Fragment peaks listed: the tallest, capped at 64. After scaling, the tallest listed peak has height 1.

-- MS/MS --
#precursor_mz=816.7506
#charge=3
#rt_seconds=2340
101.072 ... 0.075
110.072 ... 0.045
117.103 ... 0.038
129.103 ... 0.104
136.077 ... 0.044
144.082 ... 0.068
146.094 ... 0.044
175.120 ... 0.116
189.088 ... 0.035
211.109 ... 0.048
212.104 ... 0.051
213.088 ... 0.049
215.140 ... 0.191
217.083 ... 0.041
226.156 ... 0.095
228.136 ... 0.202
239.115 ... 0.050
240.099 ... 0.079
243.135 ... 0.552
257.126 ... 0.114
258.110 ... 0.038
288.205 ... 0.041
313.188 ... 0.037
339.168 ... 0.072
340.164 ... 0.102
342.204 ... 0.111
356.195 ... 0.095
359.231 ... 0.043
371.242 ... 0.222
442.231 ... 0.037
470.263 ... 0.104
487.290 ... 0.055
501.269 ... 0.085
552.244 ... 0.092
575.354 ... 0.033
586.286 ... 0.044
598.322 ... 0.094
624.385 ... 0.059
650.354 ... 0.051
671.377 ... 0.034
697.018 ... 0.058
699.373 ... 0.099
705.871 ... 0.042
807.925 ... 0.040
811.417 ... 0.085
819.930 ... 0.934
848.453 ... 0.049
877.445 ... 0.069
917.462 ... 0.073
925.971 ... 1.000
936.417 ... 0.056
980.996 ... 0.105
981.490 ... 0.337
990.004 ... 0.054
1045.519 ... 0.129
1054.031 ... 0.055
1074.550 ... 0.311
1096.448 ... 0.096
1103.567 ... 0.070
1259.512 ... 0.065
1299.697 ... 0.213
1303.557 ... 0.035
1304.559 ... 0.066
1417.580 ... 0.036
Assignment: LEVQQPDPNQPKPEGSETSVLR, secure
Chemical formula: C104H170N30O38; Explained intensity: 76%; Cleavages seen: 12 of 21; From protein: Disco-interacting protein 2 homolog A (DIP2A, Q14689); Species: Homo sapiens; Observed mass: 2447.230 Da; Order taken from the database: L1-E2, P8-Q10, P11-K12, P13-E14, G15-E17, T18-V20
Peak assignments:
- 175.120: y1 +R
- 288.205: y2 +L
- 575.354: y5 +TSV
- 848.453: y8 +GSE
- 1074.550: y10 +PE
- 1299.697: y12 +PK
- 650.354: y12^2+
- 819.930: y15^2+ +PNQ
- 877.445: y16^2+ +D
- 925.971: y17^2+ +P
- 990.004: y18^2+ +Q
- 1054.031: y19^2+ +Q
- 1103.567: y20^2+ +V
- 243.135: b2 +LE
- 342.204: b3 +V
- 470.263: b4 +Q
- 598.322: b5 +Q
- 705.871: y13-17^2+
- 811.417: y15-17^2+
- 917.462: y17-17^2+
- 980.996: y18-18^2+
- 981.490: y18-17^2+
- 1045.519: y19-17^2+
- 215.140: a2
- 189.088: internal-TS
- 212.104: internal-PN
- 213.088: internal-PD
- 217.083: internal-SE
- 226.156: internal-PK
- 228.136: internal-VQ
- 257.126: internal-QQ
- 340.164: internal-PNQ
- 356.195: internal-VQQ
- 552.244: internal-PDPNQ
- 101.072: Q immonium

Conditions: Biological source: Homo sapiens. Sample details: material: kidney tissue; method: LC-MS/MS, Q Exactive HF. The fragments were produced by HCD.